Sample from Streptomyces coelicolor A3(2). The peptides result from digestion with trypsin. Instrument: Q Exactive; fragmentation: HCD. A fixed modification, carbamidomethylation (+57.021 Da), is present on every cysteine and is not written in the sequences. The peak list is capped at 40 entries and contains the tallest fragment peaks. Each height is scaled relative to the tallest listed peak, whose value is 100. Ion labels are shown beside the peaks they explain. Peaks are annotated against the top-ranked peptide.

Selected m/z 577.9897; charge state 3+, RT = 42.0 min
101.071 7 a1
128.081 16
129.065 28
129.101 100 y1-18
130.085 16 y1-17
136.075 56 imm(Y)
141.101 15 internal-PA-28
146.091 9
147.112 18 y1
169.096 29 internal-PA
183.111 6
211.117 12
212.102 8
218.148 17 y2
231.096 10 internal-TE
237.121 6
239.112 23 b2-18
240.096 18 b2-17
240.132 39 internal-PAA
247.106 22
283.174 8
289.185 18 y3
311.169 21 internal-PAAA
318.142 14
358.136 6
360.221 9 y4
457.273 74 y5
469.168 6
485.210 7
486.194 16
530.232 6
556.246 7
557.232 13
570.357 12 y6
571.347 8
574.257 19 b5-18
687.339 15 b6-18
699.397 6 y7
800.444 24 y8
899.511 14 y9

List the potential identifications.
QQYTAIKVTEIPAAAK - very strong

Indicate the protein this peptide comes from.
Large ribosomal subunit protein bL21 (rplU, Q9L1I0), residues 91 to 106.

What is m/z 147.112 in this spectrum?
m/z 147.112 = y1; the last residue (K), charge 1+.